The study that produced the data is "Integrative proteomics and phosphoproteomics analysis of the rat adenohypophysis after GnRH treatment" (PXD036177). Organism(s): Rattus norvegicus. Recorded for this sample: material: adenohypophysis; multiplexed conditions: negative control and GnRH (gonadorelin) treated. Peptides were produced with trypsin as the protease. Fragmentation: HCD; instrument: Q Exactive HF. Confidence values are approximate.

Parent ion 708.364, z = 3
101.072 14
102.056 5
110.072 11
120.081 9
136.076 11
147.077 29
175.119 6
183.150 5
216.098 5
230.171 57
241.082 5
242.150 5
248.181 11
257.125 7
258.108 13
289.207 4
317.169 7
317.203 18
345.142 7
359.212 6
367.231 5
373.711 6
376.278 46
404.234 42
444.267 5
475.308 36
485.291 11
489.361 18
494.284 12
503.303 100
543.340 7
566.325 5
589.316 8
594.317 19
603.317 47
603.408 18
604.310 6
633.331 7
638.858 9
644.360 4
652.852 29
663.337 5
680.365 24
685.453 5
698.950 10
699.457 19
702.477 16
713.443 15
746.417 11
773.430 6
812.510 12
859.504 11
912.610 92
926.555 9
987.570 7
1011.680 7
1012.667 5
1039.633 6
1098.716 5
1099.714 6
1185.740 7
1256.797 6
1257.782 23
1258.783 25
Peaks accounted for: 101.072 = imm(Q) | 102.056 = imm(E) | 110.072 = imm(H) | 147.077 = y1 | 230.171 = whole tag | 257.125 = y2-H2O | 258.108 = y2-NH3 | 317.169 = b3(2+) | 345.142 = y3-NH3 | 367.231 = b1 | 373.711 = b4(2+) | 494.284 = b6(2+) | 594.317 = b7-H2O(2+) | 603.317 = b7(2+) | 633.331 = b3 | 652.852 = b8(2+) | 746.417 = b4 | 773.430 = b10(2+) | 859.504 = b5 | 987.570 = b6
Rank 1: [TMT6plex]-HHEILQW[Dioxidation]VLQTDSQQ (confidence 90%)
Calculated monoisotopic mass: 2122.0646 Da
Bonds covered: 9 of 14
Observed mass: 2122.070 Da
Order not fixed by the main ion series: H2-E3, L9-Q10, T11-Q14